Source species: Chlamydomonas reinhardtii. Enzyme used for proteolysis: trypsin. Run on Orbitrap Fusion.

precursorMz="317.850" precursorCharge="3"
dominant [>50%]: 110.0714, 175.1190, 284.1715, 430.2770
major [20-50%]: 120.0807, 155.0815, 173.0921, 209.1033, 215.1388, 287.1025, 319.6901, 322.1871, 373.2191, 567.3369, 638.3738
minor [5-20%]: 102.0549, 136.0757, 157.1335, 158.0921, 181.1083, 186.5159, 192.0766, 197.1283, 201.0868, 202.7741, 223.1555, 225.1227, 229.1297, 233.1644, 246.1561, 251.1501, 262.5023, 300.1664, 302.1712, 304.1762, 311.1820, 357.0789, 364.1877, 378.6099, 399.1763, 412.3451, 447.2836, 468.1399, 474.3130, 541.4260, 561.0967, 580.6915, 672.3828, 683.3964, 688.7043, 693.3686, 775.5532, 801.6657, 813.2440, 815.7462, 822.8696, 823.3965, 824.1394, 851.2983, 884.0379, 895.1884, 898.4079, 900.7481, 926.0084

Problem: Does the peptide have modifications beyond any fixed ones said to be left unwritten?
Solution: No, none to report.

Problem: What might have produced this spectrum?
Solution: AEIAHLAAR - 0.99

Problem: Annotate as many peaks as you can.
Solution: 175.1190 (y1), 246.1561 (y2), 430.2770 (y4), 567.3369 (y5), 284.1715 (y5++), 638.3738 (y6), 319.6901 (y6++), 201.0868 (b2), 158.0921 (y1-NH3), 229.1297 (y2-NH3), 300.1664 (y3-NH3), 173.0921 (a2), 181.1083 (internal AH-CO), 209.1033 (internal AH), 223.1555 (internal HL-CO), 251.1501 (internal HL), 322.1871 (internal IAH), 102.0549 (E immonium), 110.0714 (H immonium)

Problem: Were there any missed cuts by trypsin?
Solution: None present.